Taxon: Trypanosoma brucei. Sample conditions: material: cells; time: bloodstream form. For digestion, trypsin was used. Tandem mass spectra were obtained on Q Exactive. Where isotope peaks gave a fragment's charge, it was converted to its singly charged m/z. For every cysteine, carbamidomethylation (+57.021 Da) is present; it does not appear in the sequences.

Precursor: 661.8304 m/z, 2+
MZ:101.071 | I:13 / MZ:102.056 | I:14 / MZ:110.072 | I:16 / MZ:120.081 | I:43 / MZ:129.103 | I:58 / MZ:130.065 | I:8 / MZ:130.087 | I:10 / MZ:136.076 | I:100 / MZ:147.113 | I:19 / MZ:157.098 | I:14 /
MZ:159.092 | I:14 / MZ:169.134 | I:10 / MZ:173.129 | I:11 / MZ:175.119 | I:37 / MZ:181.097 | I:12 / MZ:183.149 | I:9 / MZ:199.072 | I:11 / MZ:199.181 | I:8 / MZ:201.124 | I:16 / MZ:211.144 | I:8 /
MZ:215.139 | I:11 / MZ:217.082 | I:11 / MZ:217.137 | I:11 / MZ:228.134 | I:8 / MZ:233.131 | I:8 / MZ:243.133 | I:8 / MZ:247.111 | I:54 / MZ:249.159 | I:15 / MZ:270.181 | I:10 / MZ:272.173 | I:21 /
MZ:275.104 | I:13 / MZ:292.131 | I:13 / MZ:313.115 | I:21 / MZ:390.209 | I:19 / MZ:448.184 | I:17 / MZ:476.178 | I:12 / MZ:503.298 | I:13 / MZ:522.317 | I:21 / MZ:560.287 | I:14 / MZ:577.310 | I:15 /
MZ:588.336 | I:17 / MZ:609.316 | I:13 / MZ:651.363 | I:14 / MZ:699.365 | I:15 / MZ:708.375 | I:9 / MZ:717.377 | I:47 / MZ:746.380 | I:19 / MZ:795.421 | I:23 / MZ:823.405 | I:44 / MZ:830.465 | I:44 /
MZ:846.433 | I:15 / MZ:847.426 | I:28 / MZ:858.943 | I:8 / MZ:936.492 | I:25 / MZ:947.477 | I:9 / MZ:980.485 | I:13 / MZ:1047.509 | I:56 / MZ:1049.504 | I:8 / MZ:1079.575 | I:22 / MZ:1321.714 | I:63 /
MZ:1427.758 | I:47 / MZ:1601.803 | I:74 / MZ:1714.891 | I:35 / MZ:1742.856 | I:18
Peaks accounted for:
Imm-Q	101.071
Imm-F	120.081
a2	129.103
b2	157.098
y1	175.119
b3	228.134
y5	609.316
y6	708.375
y7	795.421
y9	980.485
Call: VGADGQSVMFGVR (confident)
Mods: none; Error: +1.0 ppm; Intensity explained: 16%; Bonds covered: 7 of 12; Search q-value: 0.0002